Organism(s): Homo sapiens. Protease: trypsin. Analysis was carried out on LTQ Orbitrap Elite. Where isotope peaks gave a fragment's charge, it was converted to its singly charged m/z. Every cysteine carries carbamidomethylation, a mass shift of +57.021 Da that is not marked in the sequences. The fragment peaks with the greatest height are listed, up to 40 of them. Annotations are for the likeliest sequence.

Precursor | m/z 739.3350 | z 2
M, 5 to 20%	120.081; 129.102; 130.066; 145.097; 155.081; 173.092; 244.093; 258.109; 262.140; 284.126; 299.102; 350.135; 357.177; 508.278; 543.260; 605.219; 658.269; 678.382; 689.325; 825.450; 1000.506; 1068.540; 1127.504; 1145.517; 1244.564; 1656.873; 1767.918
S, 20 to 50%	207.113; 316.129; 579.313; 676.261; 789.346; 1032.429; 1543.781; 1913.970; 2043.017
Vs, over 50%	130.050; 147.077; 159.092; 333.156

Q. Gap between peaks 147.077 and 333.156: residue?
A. Delta = 186.079; match: tryptophan (W) (residue mass 186.079).

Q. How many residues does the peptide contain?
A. 12 amino acid residues.

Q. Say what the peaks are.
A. y1 = 147.077, y2 = 333.156, y5 = 689.325, b5 = 605.219, b6 = 676.261, b7 = 789.346, b9 = 1032.429, b10 = 1145.517, y1-NH3 = 130.050, y2-NH3 = 316.129, y4-H2O = 543.260, b10-H2O = 1127.504, int(DQ) = 244.093, int(QE) = 258.109, int(IQD) = 357.177, immonium W = 159.092

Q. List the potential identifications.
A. MTDQEAIQDLWQ - 99%

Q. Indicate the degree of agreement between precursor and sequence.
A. The computed m/z is 739.3350; the error is therefore 0.0 ppm.

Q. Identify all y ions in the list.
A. y1, y2 and y5.